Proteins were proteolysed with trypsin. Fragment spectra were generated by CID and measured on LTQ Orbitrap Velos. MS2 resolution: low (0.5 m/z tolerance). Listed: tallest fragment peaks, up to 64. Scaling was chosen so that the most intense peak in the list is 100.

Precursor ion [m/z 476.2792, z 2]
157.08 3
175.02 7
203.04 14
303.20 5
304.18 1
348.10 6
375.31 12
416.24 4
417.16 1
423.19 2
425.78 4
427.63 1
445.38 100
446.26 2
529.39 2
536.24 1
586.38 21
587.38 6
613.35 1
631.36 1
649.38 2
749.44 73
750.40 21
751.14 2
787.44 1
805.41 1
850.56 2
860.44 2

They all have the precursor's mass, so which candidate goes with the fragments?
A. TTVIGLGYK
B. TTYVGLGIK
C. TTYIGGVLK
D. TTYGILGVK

Chosen: D (TTYGILGVK).

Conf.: 99%
Peak annotations:
mz,ion
175.02,a2
203.04,b2
303.20,y3
348.10,b3-H2O
375.31,y7 2+
416.24,y4
417.16,y4 isotope
423.19,b4
425.78,y8 2+
529.39,y5
536.24,b5
586.38,y6
587.38,y6 isotope
631.36,b6-H2O
649.38,b6
749.44,y7
750.40,y7 isotope
787.44,b8-H2O
805.41,b8